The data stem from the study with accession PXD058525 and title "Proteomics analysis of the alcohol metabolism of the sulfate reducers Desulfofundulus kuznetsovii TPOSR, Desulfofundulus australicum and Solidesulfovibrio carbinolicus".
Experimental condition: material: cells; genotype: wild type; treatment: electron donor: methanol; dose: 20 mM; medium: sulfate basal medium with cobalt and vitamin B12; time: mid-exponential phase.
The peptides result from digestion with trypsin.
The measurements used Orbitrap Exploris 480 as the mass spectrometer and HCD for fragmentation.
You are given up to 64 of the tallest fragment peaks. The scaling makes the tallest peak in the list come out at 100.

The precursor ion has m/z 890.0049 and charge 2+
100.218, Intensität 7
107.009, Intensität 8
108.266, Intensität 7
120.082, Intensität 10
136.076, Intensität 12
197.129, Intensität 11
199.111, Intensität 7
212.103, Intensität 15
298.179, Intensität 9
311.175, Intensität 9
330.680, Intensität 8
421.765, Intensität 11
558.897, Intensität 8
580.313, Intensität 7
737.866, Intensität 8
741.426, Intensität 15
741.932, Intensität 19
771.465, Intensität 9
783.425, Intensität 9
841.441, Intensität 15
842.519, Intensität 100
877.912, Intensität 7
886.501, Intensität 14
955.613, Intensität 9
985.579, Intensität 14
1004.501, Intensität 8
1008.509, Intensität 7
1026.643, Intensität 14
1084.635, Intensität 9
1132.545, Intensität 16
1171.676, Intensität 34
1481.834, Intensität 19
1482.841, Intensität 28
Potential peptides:
  VPTPNVSVVDLVAELAR (high)
Explained intensity: 41%
Observed mass: 1777.995 Da
Residues the ladder does not order: V1-P2, P4-V6, L11-R17
Identified fragments:
* 197.129 = b2
* 298.179 = b3
* 311.175 = internal PNV
* 741.426 = y14²⁺
* 741.932 = y14²⁺ iso1
* 771.465 = y7
* 783.425 = y15-NH3²⁺
* 886.501 = y8
* 985.579 = y9
* 1084.635 = y10
* 1171.676 = y11
* 1481.834 = y14
* 1482.841 = y14 iso1